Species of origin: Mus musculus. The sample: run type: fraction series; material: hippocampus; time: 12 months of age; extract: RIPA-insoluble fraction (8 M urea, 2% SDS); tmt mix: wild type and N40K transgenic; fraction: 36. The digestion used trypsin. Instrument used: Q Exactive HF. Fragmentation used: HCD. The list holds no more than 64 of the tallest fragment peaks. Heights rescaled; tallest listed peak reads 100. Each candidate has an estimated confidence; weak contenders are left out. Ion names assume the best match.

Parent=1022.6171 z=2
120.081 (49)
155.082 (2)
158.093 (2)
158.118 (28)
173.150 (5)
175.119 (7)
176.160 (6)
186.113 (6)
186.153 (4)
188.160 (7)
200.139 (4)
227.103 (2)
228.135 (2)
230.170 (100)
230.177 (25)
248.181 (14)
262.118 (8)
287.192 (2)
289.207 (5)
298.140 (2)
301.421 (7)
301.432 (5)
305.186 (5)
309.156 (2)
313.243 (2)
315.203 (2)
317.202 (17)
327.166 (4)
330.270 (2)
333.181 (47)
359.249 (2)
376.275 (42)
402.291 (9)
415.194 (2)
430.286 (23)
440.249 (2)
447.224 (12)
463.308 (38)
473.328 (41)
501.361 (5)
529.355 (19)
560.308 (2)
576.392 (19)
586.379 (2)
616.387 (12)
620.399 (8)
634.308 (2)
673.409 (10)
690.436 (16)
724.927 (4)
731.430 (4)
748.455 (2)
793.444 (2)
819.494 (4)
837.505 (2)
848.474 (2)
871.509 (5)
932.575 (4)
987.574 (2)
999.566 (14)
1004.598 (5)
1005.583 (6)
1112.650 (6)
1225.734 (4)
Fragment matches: immonium F at 120.081, internal GP at 155.082, intact tag at 230.170, a1+ at 289.207, internal PTQ-H2O at 309.156, b1+ at 317.202, internal PTQ at 327.166, y1-NH3+ at 359.249, y1+ at 376.275, a2+ at 402.291, b2+ at 430.286, internal PTQI at 440.249, y2+ at 473.328, a3+ at 501.361, b3+ at 529.355, b4+ at 616.387, y3+ at 620.399, b5+ at 673.409, y4-NH3+ at 731.430, y4+ at 748.455, y5+ at 819.494, b7+ at 871.509, y6+ at 932.575, b8+ at 999.566, b9+ at 1112.650, b10+ at 1225.734
Suggested sequence: (tmt)-SLVSGPTQILAQFPK(tmt)
Probability correct: 0.99
Theoretical neutral mass: 2043.2134 Da
Precursor error: +3.1 ppm
Bond coverage: 13 of 14
Protein match: BRCA2-interacting transcriptional repressor EMSY (Emsy, Q8BMB0)
Order taken from the database: P6-T7